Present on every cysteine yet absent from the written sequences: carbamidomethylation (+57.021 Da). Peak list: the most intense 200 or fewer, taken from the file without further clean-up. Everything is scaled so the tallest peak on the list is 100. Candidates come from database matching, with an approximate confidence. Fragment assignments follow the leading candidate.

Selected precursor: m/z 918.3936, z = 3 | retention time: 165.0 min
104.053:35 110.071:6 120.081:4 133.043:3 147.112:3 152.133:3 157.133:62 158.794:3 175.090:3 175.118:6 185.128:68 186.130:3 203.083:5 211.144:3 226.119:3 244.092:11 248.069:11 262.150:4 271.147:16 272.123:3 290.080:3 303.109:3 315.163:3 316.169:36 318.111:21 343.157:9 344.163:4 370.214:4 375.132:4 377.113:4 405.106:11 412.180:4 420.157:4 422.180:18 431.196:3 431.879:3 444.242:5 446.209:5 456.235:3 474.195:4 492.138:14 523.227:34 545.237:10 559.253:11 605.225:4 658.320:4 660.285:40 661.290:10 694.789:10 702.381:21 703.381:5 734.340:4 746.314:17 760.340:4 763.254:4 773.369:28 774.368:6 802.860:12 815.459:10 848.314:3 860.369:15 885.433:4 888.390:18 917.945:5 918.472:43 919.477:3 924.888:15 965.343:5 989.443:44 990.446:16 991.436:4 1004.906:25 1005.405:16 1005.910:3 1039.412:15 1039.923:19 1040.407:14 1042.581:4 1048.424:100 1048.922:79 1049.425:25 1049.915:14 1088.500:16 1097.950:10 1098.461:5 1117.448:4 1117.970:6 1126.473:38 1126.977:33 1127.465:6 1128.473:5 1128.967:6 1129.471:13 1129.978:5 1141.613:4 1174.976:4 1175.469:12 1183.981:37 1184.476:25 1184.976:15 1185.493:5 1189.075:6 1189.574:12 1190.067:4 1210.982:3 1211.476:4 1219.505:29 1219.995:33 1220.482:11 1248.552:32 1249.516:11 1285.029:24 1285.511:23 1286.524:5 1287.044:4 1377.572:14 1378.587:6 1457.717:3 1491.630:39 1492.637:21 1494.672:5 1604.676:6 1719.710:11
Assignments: 1048.424: y17 2+; 1048.922: y17 2+ isotope; 185.128: b2; 157.133: a2; 989.443: y8; 660.285: y5; 1491.630: y12; 1126.473: y19 2+; 1183.981: y20 2+; 316.169: b3; 104.053: Imm-M; 523.227: y4; 1126.977: y19 2+ isotope; 1248.552: y10; 1219.505: y21 2+; 773.369: y6; 1049.425: y17 2+ 2nd isotope; 1184.476: y20 2+ isotope; 1004.906: y16 2+; 1285.029: y22 2+; 1492.637: y12 isotope; 318.111: internal MAD; 1039.923: y17-H2O 2+ isotope; 422.180: y3; 888.390: y7; 746.314: y12 2+; 1005.405: y16 2+ isotope; 990.446: y8 isotope; 1088.500: y9; 1039.412: y17-H2O 2+; 860.369: y14 2+; 924.888: y15 2+; 1184.976: y20 2+ 2nd isotope; 492.138: internal SCED; 1377.572: y11; 802.860: y13 2+; 1175.469: y20-NH3 2+; 559.253: b6; 244.092: internal NE; 1719.710: y14; 248.069: internal SC; 405.106: internal CED; 661.290: y5 isotope; 1097.950: y18 2+; 343.157: internal DIN; 1378.587: y11 isotope; 774.368: y6 isotope; 175.118: y1; 1117.970: y19-NH3 2+; 110.071: Imm-H; 203.083: y3-NH3 2+; 1098.461: y18 2+ isotope; 262.150: y2; 375.132: internal MADG; 1117.448: y19-H2O 2+; 658.320: b7; 377.113: internal SCE; 1174.976: y20-H2O 2+; 1211.476: y21-NH3 2+ isotope; 344.163: internal DIN isotope; 1005.910: y16 2+ 2nd isotope; 272.123: internal DGV; 133.043: Imm-C(cam); 1210.982: y21-NH3 2+; 290.080: internal CE; 431.196: internal IMAD; 186.130: b2 isotope
Suggested sequence: AIMADGVSCEDINECVTDLHTCSR
Confidence: 99%
Modifications: only the fixed ones
Monoisotopic mass: 2752.1561 Da
Precursor mass error: +1.0 ppm
Matched intensity: 76%
Bonds covered: 22 of 23
Source protein: Fibulin-2 (FBLN2, P98095)
Location: 709-732
Protein's organism: Homo sapiens
Measured neutral mass: 2752.159 Da

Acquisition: The sample originates from Homo sapiens. Sample details: fraction: 10. Peptides were fragmented with HCD.